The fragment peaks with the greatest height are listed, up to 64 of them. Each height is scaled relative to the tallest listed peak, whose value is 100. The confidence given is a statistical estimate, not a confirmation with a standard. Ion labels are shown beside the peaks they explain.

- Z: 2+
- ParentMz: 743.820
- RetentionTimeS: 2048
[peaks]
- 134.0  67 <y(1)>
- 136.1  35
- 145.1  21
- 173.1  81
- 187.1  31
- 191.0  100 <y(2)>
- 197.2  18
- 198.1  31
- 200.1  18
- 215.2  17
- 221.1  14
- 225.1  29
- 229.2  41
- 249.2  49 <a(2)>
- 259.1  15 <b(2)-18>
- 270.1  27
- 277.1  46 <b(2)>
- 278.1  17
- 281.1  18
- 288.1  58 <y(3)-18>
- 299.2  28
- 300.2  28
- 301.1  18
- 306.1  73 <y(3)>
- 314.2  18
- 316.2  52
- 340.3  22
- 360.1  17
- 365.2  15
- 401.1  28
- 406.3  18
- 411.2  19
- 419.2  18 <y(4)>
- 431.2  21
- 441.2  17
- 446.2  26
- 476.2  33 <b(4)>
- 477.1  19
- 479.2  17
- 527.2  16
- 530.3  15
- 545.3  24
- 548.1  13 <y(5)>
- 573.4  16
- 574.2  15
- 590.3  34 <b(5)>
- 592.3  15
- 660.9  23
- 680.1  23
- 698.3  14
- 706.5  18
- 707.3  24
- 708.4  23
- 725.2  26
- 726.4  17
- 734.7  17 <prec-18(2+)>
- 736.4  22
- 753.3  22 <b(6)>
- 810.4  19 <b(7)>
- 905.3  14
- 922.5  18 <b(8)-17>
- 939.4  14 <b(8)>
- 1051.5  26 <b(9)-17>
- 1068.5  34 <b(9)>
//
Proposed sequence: YLAQNYGEEIDGD 0.99
Modified residues: none
Elemental formula: C64H91N15O26
Calculated monoisotopic mass: 1485.6260 Da
Bonds covered: 10 of 12
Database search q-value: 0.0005
Taxon: Ruminiclostridium cellulolyticum
Cleavage: one end was not made by the enzyme

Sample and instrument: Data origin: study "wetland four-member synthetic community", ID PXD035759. Proteolysis was carried out with trypsin. The instrument in this experiment was LTQ Orbitrap Elite; ions were fragmented by HCD. Fragment masses are of low resolution, good to about 0.5 m/z.